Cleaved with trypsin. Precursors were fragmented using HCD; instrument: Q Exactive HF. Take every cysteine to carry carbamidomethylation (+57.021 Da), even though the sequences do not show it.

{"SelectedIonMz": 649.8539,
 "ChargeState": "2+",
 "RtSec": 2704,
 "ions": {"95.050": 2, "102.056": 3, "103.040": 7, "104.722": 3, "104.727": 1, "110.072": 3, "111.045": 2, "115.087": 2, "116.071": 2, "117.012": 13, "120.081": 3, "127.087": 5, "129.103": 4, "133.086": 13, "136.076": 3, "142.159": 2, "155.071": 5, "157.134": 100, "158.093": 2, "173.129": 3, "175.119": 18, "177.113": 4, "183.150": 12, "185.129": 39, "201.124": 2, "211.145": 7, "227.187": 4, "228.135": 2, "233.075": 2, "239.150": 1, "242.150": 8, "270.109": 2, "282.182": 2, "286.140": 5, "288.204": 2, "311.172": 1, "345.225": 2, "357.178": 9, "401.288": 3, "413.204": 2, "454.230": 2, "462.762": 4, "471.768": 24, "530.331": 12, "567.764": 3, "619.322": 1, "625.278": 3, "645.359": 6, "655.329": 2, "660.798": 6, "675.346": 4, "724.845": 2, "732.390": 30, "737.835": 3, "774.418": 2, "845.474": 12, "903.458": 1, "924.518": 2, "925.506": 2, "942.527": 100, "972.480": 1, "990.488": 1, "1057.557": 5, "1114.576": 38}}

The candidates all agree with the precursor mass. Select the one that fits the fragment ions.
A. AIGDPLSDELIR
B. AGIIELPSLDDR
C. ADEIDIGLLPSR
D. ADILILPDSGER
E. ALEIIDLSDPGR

Answer: A (AIGDPLSDELIR).

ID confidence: 0.99
Assigned peaks: 942.527 y8, 157.134 a2, 185.129 b2, 1114.576 y10, 732.390 y6, 471.768 y8^2, 175.119 y1, 530.331 y4, 845.474 y7, 183.150 internal PL-28, 357.178 b4, 242.150 b3, 211.145 internal PL, 645.359 y5, 286.140 internal IGD, 1057.557 y9, 462.762 y8-18^2, 401.288 y3, 102.056 immonium E, 173.129 internal LS-28, 413.204 internal DPLS, 288.204 y2, 924.518 y8-18, 270.109 internal GDP, 655.329 internal PLSDEL, 925.506 y8-17, 454.230 b5, 158.093 y1-17, 201.124 internal LS